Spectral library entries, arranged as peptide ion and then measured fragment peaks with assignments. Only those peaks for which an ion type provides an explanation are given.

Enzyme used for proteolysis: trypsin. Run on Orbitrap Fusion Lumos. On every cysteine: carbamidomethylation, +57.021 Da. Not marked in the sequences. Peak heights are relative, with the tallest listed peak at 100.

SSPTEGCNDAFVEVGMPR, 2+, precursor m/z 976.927
133.042 3 [imm C(cam)] | 147.076 3 [a(2)] |
171.112 20 [internal PT-CO] | 175.071 3 [b(2)] |
175.119 7 [y(1)] | 181.097 24 [internal PT-H2O] |
199.107 26 [internal PT] | 213.087 3 [internal TE-H2O] |
231.097 5 [internal TE] | 254.113 6 [b(3)-H2O] |
255.144 22 [y(2)-NH3] | 272.171 40 [y(2)] |
288.118 4 [internal TEG] | 310.139 33 [internal PTE-H2O] |
328.150 21 [internal PTE] | 355.161 6 [b(4)-H2O] |
385.169 7 [internal PTEG] | 403.213 7 [y(3)] |
447.130 4 [internal GCND] | 460.232 69 [y(4)] |
461.146 3 [internal EGCN] | 484.204 4 [b(5)-H2O] |
545.199 4 [internal PTEGC] | 559.301 53 [y(5)] |
670.328 3 [y(6)-H2O] | 688.343 66 [y(6)] |
787.412 56 [y(7)] | 934.480 65 [y(8)] |
1005.517 89 [y(9)] | 1120.545 40 [y(10)] |
1217.561 4 [y(11)-NH3] | 1234.583 54 [y(11)] |
1377.584 3 [y(12)-NH3] | 1394.613 33 [y(12)] |
1434.607 5 [y(13)-NH3] | 1451.636 100 [y(13)] |
1562.657 9 [y(14)-H2O] | 1580.680 22 [y(14)] |
1681.731 17 [y(15)] | 1760.770 9 [y(16)-H2O] |
1778.778 27 [y(16)]
Conf.: firm